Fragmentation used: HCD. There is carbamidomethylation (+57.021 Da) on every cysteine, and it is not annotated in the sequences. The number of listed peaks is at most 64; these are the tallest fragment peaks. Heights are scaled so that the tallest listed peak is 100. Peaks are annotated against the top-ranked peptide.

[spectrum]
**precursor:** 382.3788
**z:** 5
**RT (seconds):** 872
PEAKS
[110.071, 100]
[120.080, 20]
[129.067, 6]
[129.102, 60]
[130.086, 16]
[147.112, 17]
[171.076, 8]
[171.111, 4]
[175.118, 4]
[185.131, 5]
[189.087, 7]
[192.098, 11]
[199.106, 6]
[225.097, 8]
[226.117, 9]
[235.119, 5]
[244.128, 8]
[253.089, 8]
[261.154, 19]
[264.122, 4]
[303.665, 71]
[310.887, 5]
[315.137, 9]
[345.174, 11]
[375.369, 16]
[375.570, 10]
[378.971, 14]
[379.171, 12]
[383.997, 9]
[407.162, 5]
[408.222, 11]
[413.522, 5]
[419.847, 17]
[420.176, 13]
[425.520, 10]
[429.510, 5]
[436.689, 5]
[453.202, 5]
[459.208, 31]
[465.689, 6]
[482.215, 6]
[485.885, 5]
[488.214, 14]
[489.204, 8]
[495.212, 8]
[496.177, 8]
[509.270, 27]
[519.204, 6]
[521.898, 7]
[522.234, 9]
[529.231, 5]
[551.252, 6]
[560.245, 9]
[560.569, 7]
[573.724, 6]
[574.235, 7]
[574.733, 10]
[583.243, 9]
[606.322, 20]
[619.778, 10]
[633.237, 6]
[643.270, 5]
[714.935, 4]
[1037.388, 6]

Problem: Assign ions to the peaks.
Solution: 147.11 [y1], 261.15 [y2], 408.22 [y3], 509.27 [y4], 606.32 [y5], 303.67 [y5 2+], 551.25 [y9 2+], 619.78 [y10 2+], 413.52 [y10 3+], 459.21 [y11 3+], 488.21 [y12 3+], 521.90 [y13 3+], 560.25 [y14 3+], 345.17 [b3], 583.24 [b10 2+], 129.10 [y1-H2O], 130.09 [y1-NH3], 244.13 [y2-NH3], 574.24 [b10-H2O 2+], 574.73 [b10-NH3 2+], 378.97 [p-NH3 5+], 171.08 [int(TS-H2O)], 171.11 [int(PT-CO)], 189.09 [int(TS)], 199.11 [int(PT)], 225.10 [int(SH)], 235.12 [int(HP)], 496.18 [int(HDQD)], 110.07 [H immonium], 120.08 [F immonium], 379.17 [p-NH3 5+ isotope], 522.23 [y13 3+ isotope]

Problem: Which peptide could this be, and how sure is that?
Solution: KTDTSHHDQDHPTFNK
Match confidence: 99%
Alternative assignments: n/a

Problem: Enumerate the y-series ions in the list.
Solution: y1, y2, y3, y4, y5, y9, y10, y11, y12, y13 and y14.

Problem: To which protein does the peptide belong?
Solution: Alpha-1-antitrypsin (SERPINA1, P01009), residues 34 to 49.

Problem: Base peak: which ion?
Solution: m/z 110.071 is identified as H immonium, representing the immonium ion of histidine.

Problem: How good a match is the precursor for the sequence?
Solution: The error is +0.9 ppm relative to the theoretical m/z of 382.3784.